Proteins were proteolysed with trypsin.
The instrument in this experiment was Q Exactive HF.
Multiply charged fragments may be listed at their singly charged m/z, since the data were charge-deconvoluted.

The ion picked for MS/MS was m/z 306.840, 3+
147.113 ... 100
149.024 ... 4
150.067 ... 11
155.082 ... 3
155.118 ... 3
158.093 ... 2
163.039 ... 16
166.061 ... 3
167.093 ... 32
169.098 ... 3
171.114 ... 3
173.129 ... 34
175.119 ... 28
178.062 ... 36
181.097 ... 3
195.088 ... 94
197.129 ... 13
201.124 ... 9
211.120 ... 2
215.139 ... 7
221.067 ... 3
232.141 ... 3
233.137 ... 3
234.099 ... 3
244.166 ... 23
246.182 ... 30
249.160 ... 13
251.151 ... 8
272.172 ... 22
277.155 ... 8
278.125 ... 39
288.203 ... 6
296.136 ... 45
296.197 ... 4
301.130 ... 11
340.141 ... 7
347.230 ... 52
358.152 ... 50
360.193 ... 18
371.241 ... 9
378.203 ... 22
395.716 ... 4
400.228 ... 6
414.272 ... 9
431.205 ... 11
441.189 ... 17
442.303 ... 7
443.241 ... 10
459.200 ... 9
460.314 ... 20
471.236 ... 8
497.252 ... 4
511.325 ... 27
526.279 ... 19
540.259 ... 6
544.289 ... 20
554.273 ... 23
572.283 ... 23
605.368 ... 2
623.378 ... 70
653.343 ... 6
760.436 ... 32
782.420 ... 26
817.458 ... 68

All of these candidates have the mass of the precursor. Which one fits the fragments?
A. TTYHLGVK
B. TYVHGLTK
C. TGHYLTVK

C = TGHYLTVK. Matches (b and y ions) = 3 for A, 2 for B and 10 for C.

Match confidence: 0.99
Fragment ions: 147.113 y1, 195.088 internal-GH, 623.378 y5, 817.458 y7, 347.230 y3, 358.152 internal-GHY, 296.136 b3, 278.125 b3-H2O, 173.129 internal-TV-CO, 760.436 y6, 167.093 internal-GH-CO, 246.182 y2, 554.273 b5-H2O, 572.283 b5, 378.203 internal-YLT, 460.314 y4, 544.289 a5, 360.193 internal-YLT-H2O, 441.189 b4-H2O, 249.160 internal-YL-CO, 197.129 internal-LT-H2O, 431.205 a4, 301.130 internal-HY, 201.124 internal-TV, 459.200 b4, 471.236 internal-GHYL, 277.155 internal-YL, 442.303 y4-H2O, 215.139 internal-LT, 400.228 y7-H2O^2, 605.368 y5-H2O